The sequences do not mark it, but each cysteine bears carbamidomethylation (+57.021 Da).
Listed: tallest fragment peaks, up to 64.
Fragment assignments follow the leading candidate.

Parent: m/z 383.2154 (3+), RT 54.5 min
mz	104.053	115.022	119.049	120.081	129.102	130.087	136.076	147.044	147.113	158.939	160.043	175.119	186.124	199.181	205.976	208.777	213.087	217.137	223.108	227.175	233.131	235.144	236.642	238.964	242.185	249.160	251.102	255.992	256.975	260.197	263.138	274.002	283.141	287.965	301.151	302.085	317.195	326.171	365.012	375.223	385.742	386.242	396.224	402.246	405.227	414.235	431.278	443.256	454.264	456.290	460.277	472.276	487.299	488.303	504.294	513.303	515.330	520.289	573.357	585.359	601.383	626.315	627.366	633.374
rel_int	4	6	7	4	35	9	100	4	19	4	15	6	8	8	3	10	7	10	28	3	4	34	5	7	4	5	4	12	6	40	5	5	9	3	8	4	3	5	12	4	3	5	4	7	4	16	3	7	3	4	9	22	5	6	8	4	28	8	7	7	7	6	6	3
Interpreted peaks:
y1: 147.113
y2: 260.197
y3: 375.223
y4: 472.276
y4++: 236.642
y5: 585.359
y7++: 385.742
y8++: 443.256
b2: 263.138
y1-H2O: 129.102
y1-NH3: 130.087
y2-H2O: 242.185
y4-H2O: 454.264
a2: 235.144
DGK internal: 301.151
IPD internal: 326.171
DGKI internal: 414.235
imm Y: 136.076
Best hit: YVDGKIPDLK
Confidence: 0.99
Modified residues: none | Chemical formula: C53H86N12O16 | Calculated mass: 1146.6285 Da | Error: -3.6 ppm | Intensity explained: 50% | Cleavages seen: 7 of 9 | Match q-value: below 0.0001 | Protein: Methionine--tRNA ligase (metG, A0A3Q8C8S7) | Residues: 379-388 | Organism: Liquorilactobacillus hordei

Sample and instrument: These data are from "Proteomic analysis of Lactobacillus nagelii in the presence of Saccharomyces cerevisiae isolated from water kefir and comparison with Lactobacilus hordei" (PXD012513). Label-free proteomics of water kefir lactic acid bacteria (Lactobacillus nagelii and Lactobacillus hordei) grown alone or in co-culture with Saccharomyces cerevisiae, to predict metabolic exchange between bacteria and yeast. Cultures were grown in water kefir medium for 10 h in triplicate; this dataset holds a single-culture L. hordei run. Sample conditions: organism: Liquorilactobacillus hordei; strain: TMW 1.1822; material: whole culture cells; treatment: none (single culture); time: 10 hour; medium: water kefir medium. The proteins underwent trypsin digestion. Instrument: Q Exactive HF; fragmentation: HCD.